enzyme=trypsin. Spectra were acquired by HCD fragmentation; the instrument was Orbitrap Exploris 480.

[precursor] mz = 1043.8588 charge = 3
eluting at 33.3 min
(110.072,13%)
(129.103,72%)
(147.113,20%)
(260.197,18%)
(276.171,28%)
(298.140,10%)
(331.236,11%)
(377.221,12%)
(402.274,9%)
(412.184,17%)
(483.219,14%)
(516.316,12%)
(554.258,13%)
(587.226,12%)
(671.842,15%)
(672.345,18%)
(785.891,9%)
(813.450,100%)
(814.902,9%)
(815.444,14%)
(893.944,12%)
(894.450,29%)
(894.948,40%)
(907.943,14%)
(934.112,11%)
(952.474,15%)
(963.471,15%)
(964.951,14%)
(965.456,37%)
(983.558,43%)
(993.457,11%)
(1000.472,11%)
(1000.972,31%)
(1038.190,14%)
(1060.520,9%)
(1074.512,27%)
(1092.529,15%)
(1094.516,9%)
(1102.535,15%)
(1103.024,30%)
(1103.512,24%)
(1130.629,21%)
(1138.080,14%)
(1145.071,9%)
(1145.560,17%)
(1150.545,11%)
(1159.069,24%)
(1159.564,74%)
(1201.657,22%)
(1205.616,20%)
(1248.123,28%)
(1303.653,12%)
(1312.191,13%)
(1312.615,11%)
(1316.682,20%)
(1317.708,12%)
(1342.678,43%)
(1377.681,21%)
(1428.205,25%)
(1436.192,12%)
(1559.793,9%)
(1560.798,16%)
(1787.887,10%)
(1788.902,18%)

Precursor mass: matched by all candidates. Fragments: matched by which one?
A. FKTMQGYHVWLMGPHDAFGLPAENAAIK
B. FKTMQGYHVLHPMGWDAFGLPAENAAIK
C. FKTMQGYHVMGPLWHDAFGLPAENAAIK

B

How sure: 99%
Explained peaks:
mz,ion
110.072,immonium H
129.103,y1-H2O
147.113,y1
260.197,y2
276.171,b2
298.140,int(PAE)
331.236,y3
377.221,b3
402.274,y4
412.184,int(PAEN)
483.219,int(PAENA)
516.316,y5
554.258,int(PAENAA)
587.226,int(PMGWD)
671.842,b11++
672.345,b11++ iso1
785.891,b13++
813.450,y8
894.450,y17++
894.948,y17++ iso1
964.951,b16++
983.558,y10
993.457,b8
1000.472,b17++
1038.190,parent-NH3+++
1074.512,b9-H2O
1092.529,b9
1102.535,b19++
1130.629,y11
1150.545,b20-NH3++
1159.069,b20++
1201.657,y12
1205.616,b10
1316.682,y13
1342.678,b11
1559.793,y15
1560.798,y15 iso1
1787.887,y17
1788.902,y17 iso1